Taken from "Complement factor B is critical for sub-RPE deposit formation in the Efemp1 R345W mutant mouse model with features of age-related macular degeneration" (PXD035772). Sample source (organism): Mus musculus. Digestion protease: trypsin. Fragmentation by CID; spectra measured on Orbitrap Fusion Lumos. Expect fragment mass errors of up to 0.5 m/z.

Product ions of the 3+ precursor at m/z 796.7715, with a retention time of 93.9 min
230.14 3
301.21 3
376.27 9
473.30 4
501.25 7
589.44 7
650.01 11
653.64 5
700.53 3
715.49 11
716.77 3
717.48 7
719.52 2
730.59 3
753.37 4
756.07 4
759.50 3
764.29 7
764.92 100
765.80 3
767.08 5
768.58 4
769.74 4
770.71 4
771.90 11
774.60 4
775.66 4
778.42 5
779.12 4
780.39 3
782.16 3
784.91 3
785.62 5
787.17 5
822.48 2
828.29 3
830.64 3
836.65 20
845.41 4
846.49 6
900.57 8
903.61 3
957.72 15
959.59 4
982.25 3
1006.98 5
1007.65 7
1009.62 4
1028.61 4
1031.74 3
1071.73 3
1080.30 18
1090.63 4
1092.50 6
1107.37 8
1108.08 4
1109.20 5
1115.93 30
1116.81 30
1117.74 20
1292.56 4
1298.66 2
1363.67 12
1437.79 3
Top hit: (tmt)-PVTSRPQSSEMLEQNVK(tmt)
Certainty: 99%
Runners-up: none found
Mods: a TMT 6/10/11-plex tag on the N-terminus and a TMT 6/10/11-plex tag on K17; Chemical formula: C96[13C]8H176N26[15N]2O33S; Precursor error: +1.8 ppm; Protein match: NADH dehydrogenase (Ubiquinone) flavoprotein 3 (Ndufv3, Q91WP8); Residues: 247-263; Protein's organism: Mus musculus; Residues whose order the peaks leave open: T3-E10
Marked peaks:
230.14 3 none
301.21 3 none
376.27 9 y1
473.30 4 none
501.25 7 none
589.44 7 y3
650.01 11 b10^2
653.64 5 none
700.53 3 y4-17
715.49 11 b11^2
716.77 3 none
717.48 7 y4
719.52 2 none
730.59 3 none
753.37 4 none
756.07 4 none
759.50 3 none
764.29 7 none
764.92 100 none
765.80 3 none
767.08 5 none
768.58 4 none
769.74 4 none
770.71 4 none
771.90 11 b12^2
774.60 4 none
775.66 4 none
778.42 5 none
779.12 4 none
780.39 3 none
782.16 3 none
784.91 3 none
785.62 5 none
787.17 5 none
822.48 2 none
828.29 3 none
830.64 3 none
836.65 20 b13^2
845.41 4 none
846.49 6 y5
900.57 8 b14^2
903.61 3 none
957.72 15 b15^2
959.59 4 y6
982.25 3 y15^2
1006.98 5 b16^2
1007.65 7 none
1009.62 4 none
1028.61 4 none
1031.74 3 y16^2
1071.73 3 none
1080.30 18 none
1090.63 4 y7
1092.50 6 none
1107.37 8 none
1108.08 4 none
1109.20 5 none
1115.93 30 none
1116.81 30 none
1117.74 20 none
1292.56 4 none
1298.66 2 b10
1363.67 12 none
1437.79 3 none